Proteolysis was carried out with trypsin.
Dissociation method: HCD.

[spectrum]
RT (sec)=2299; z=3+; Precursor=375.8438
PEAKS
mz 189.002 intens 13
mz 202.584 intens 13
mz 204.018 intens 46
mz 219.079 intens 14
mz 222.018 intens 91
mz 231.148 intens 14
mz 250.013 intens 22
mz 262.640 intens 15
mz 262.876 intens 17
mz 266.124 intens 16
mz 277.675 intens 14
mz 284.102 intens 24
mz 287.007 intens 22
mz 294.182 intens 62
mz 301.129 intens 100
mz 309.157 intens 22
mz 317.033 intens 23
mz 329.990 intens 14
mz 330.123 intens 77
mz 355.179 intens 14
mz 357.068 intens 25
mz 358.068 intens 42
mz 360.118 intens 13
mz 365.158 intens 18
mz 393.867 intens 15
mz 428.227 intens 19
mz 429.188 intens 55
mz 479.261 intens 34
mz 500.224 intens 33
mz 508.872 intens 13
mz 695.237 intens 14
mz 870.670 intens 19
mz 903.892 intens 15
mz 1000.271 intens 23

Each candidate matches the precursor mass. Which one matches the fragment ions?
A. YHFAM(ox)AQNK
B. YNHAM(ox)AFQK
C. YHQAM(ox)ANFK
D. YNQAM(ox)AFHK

Answer C: YHQAM(ox)ANFK.

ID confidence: 0.99
Peak annotations: y2 294.182; b2 301.129; b3 429.188; y4 479.261; b4 500.224